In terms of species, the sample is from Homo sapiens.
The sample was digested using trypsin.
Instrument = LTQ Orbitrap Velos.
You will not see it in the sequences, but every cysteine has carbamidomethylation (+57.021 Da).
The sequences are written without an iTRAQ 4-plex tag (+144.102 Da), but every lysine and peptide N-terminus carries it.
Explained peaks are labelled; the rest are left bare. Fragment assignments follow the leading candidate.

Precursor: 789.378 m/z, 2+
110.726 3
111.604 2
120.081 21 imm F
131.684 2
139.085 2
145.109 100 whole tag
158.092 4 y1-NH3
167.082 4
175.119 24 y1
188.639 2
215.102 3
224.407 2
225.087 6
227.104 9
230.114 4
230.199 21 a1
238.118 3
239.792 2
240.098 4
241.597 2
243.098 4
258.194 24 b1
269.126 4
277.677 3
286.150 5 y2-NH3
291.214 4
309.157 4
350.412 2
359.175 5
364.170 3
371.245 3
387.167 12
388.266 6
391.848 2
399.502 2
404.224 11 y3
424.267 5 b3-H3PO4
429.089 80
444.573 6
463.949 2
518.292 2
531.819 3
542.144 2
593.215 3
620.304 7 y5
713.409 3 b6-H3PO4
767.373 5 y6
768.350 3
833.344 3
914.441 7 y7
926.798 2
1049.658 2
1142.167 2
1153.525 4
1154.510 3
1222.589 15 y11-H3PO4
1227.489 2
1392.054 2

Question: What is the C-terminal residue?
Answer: The residue is arginine (R).

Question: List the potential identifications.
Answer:
1. LPS[+79.9663]AAFFSETQR (prob. 0.99)

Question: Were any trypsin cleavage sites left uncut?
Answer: It has none.

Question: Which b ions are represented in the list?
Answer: b1.

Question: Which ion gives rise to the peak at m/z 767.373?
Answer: m/z 767.373 is assigned as y6, that is, the last 6 residues (FSETQR), charge 1+.